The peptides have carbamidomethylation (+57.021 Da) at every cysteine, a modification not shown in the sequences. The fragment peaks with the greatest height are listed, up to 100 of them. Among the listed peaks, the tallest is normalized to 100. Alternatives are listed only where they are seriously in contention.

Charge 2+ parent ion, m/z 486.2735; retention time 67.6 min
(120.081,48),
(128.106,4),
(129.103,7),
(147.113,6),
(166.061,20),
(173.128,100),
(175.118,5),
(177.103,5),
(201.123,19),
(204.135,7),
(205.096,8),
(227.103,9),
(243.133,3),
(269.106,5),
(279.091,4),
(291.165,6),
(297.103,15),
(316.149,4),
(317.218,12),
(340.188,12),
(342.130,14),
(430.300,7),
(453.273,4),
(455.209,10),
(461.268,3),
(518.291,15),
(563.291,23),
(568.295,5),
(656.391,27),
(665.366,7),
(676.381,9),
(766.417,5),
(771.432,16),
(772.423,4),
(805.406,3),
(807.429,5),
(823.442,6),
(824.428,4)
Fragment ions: 147.113 (y(1)); 204.135 (y(2)); 317.218 (y(3)); 430.300 (y(4)); 656.391 (y(6)); 771.432 (y(7)); 201.123 (b(2)); 316.149 (b(3)); 129.103 (y(1)-H2O); 807.429 (b(8)-H2O); 173.128 (a(2)); 227.103 (internal PE); 243.133 (internal EL); 340.188 (internal PEL); 342.130 (internal DPE); 455.209 (internal IDPE)
Shortlist: {"SIDPELLGK": "almost certain, 99%"}
Mods: none
Chemical formula: C43H74N10O15
Theoretical neutral mass: 970.5335 Da
Matched intensity: 55%
Bond coverage: 6 of 8
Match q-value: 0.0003
From protein: N-acetylglucosamine-6-sulfatase (Gns, Q32KJ5)
Residues: 486-494
Species: Rattus norvegicus

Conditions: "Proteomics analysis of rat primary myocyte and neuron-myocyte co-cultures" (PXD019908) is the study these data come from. The biological material was derived from Rattus norvegicus. The sample: material: neonatal cardiomyocyte and sympathetic neuron co-culture cells; treatment: co-culture with sympathetic stellate neurons. Digestion protease: trypsin. Acquisition instrument: Q Exactive.